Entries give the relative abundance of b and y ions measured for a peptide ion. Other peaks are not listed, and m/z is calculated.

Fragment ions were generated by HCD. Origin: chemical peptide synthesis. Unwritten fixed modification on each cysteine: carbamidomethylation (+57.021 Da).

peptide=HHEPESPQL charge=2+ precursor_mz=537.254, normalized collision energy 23
[
471.7068   100% [b8++]
717.2951   76% [b6]
357.2133   47% [y3]
630.2631   21% [b5]
404.1677   16% [b3]
942.4064   16% [b8]
407.6776   13% [b7++]
275.1251   10% [b2]
444.2453   10% [y4]
132.1019   8% [y1]
260.1605   7% [y2]
814.3478   6% [b7]
]

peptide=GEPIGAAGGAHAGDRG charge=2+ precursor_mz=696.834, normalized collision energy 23
[
603.8024   100% [y14++]
996.4606   15% [y12]
797.3649   14% [y9]
868.4020   11% [y10]
498.7339   10% [y12++]
525.2667   6% [b6]
596.3038   6% [b7]
284.1241   5% [b3]
939.4391   5% [y11]
612.2849   4% [y6]
397.2082   3% [b4]
404.1888   3% [y4]
454.2296   3% [b5]
740.3434   3% [y8]
1206.5974   3% [y14]
187.0713   2% [b2]
232.1404   2% [y2]
475.2259   2% [y5]
653.3253   2% [b8]
659.3184   2% [b15++]
683.3220   2% [y7]
989.4799   2% [b12]
1109.5447   2% [y13]
470.2232   1% [y11++]
555.2759   1% [y13++]
781.3839   1% [b10]
918.4428   1% [b11]
]

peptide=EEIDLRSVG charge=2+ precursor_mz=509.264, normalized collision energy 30
[
646.3519   100% [y6]
531.3250   61% [y5]
759.4359   48% [y7]
259.0925   31% [b2]
418.2408   26% [y4]
380.2216   8% [y7++]
888.4785   4% [y8]
175.1077   3% [y2]
843.4207   2% [b7]
372.1765   1% [b3]
756.3887   1% [b6]
]

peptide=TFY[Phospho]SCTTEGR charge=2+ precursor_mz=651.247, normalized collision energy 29
[
1053.3707   100% [y8]
810.3411   52% [y7]
249.1234   25% [b2]
600.7232   22% [y9++]
492.1530   19% [b3]
723.3090   17% [y6]
563.2784   15% [y5]
232.1404   13% [y2]
462.2307   11% [y4]
361.1830   6% [y3]
579.1851   4% [b4]
1200.4391   4% [y9]
175.1190   3% [y1]
]

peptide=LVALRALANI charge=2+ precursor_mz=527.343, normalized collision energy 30
[
841.5254   100% [y8]
213.1598   37% [b2]
808.5403   28% [b8]
922.5833   24% [b9]
737.5032   18% [b7]
770.4883   13% [y7]
132.1019   12% [y1]
246.1448   11% [y2]
940.5938   11% [y9]
284.1969   7% [b3]
657.4042   6% [y6]
317.1819   4% [y3]
553.3820   4% [b5]
624.4191   4% [b6]
369.2552   2% [b7++]
461.7953   1% [b9++]
]

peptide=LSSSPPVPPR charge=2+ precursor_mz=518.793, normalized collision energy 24
[
331.7029   100% [y6++]
662.3984   63% [y6]
369.2245   36% [y3]
836.4625   27% [y8]
565.3456   25% [y5]
201.1234   17% [b2]
668.3614   14% [b7]
923.4945   9% [y9]
375.1874   8% [b4]
749.4304   8% [y7]
375.2189   7% [y7++]
175.1190   3% [y1]
418.7349   3% [y8++]
472.2402   3% [b5]
283.1765   2% [y5++]
288.1554   2% [b3]
272.1717   1% [y2]
]

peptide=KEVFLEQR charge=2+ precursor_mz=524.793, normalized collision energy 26
[
791.4410   100% [y6]
920.4836   98% [y7]
692.3726   62% [y5]
303.1775   29% [y2]
545.3042   23% [y4]
357.2133   17% [b3]
432.2201   14% [y3]
746.4083   13% [b6]
258.1448   8% [b2]
504.2816   8% [b4]
617.3657   5% [b5]
175.1190   4% [y1]
874.4669   2% [b7]
]

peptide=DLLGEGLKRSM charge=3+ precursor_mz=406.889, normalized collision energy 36
[
439.2317   100% [y8++]
495.7737   72% [y9++]
346.1996   34% [y6++]
229.1183   21% [b2]
691.3920   21% [y6]
521.2864   17% [y4]
410.7209   14% [y7++]
877.4560   13% [y8]
393.1915   11% [y3]
820.4346   5% [y7]
634.3705   4% [y5]
150.0583   3% [y1]
237.0903   3% [y2]
317.6889   3% [y5++]
261.1469   2% [y4++]
]

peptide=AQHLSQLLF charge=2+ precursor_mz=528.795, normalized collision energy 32
[
778.4206   100% [b7]
166.0863   63% [y1]
665.3365   63% [b6]
279.1703   24% [y2]
450.2459   19% [b4]
337.1619   14% [b3]
333.1719   11% [b6++]
891.5047   10% [b8]
537.2780   8% [b5]
389.7140   7% [b7++]
]

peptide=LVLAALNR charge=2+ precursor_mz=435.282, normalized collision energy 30
[
657.4042   100% [y6]
544.3202   43% [y5]
213.1598   34% [b2]
473.2831   25% [y4]
756.4727   7% [y7]
402.2459   6% [y3]
175.1190   4% [y1]
326.2438   4% [b3]
289.1619   2% [y2]
329.2057   2% [y6++]
]

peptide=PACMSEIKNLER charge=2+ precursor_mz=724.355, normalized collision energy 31
[
640.3103   100% [y10++]
988.5422   90% [y8]
329.1278   89% [b3]
675.8289   67% [y11++]
1119.5826   60% [y9]
659.3835   49% [y5]
1279.6133   44% [y10]
772.4676   43% [y6]
169.0972   33% [b2]
901.5101   33% [y7]
531.2885   32% [y4]
175.1190   29% [y1]
1350.6504   17% [y11]
460.1683   16% [b4]
417.2456   10% [y3]
547.2003   9% [b5]
789.3270   9% [b7]
304.1616   8% [y2]
676.2429   8% [b6]
494.7747   7% [y8++]
560.2950   7% [y9++]
1273.5916   6% [b11]
917.4219   4% [b8]
1144.5490   3% [b10]
1031.4648   2% [b9]
]

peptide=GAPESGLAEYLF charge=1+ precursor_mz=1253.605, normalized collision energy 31
[
683.3359   100% [b8]
612.2988   76% [b7]
812.3785   75% [b9]
975.4418   56% [b10]
1125.5463   51% [y10]
499.2147   38% [b6]
1088.5259   24% [b11]
355.1612   18% [b4]
]